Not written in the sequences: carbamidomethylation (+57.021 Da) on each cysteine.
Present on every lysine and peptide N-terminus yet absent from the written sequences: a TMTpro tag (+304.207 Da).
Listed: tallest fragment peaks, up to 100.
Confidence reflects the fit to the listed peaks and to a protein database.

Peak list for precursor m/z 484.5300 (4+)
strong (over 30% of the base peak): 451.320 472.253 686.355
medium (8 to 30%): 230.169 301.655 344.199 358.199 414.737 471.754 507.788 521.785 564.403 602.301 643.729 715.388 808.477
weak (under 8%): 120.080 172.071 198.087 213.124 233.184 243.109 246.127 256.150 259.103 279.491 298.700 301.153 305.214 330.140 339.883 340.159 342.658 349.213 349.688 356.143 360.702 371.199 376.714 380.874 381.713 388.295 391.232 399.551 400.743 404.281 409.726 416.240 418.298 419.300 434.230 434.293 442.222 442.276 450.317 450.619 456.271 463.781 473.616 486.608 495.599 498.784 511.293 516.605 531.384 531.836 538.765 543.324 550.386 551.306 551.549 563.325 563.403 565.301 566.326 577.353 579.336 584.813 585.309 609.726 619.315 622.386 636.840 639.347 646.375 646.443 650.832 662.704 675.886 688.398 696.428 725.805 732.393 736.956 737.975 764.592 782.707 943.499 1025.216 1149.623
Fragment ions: 172.071 is internal GN, 243.109 is internal GNA, 259.103 is internal SGN, 301.655 is b2 2+, 305.214 is intact tag, 330.140 is internal SGNA, 358.199 is b3 2+, 414.737 is b4 2+, 434.293 is y1-NH3, 442.276 is b1, 451.320 is y1, 472.253 is b5 2+, 521.785 is b6 2+, 564.403 is y2, 565.301 is b7 2+, 584.813 is b8-H2O 2+, 585.309 is b8-H2O 2+ M+1, 602.301 is b2, 650.832 is b9 2+, 686.355 is b10 2+, 715.388 is b3, 943.499 is b5
Hits:
* HCILDVSGNAIK, probability 99%
Modifications: only the fixed ones; Molecular formula: C72[13C]14H145N19[15N]4O24S; Precursor mass error: +0.2 ppm; Explained intensity: 58%; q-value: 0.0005

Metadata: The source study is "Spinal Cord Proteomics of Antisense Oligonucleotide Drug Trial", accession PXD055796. The analysed material came from Homo sapiens. Conditions of this sample: run type: fraction series; material: spinal cord tissue; extract: high-pH reversed-phase peptide fraction; fraction: 06. The digest was prepared with trypsin. The instrument was Orbitrap Astral, and the fragmentation method was HCD.